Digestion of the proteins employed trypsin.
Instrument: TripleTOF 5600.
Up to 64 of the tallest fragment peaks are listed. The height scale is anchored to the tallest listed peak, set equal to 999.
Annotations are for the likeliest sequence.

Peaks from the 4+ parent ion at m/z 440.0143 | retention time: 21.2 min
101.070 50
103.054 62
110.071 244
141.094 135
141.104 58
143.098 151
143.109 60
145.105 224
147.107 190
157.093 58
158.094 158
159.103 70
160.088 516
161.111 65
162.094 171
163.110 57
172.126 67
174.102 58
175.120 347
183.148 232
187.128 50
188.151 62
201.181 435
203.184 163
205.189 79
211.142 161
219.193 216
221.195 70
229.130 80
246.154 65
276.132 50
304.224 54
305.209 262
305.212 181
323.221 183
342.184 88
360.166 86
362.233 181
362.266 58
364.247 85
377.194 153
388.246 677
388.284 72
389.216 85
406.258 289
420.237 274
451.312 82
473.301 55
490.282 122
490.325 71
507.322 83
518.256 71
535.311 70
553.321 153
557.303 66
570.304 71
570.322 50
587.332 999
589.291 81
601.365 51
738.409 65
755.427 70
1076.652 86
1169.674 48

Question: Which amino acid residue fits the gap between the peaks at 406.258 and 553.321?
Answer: Gap of 147.063 observed, consistent with residue mass 147.068 for phenylalanine (F).

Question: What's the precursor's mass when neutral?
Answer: It comes to 1756.028 Da, via (m/z − 1.00728) × 4.

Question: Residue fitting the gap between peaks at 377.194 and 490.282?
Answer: Here the gap is 113.088, a match for leucine or isoleucine (L/I) with its residue mass of 113.084.

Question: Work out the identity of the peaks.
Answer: 175.120 (y1 +R), 246.154 (y2 +A), 377.194 (y3 +M), 490.282 (y4 +I), 587.332 (y5 +P), 1076.652 (y7 +GK[iTRAQ8plex]), 406.258 (b1 +[iTRAQ8plex]-T), 553.321 (b2 +F), 738.409 (b4 +QG), 158.094 (y1-NH3), 229.130 (y2-NH3), 360.166 (y3-NH3), 570.304 (y5-NH3), 535.311 (b2-H2O), 342.184 (internal-PIM), 101.070 (imm(Q)), 305.212 (cleaved tag)

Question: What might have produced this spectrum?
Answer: [iTRAQ8plex]-TFQGK[iTRAQ8plex]PIMAR (0.99)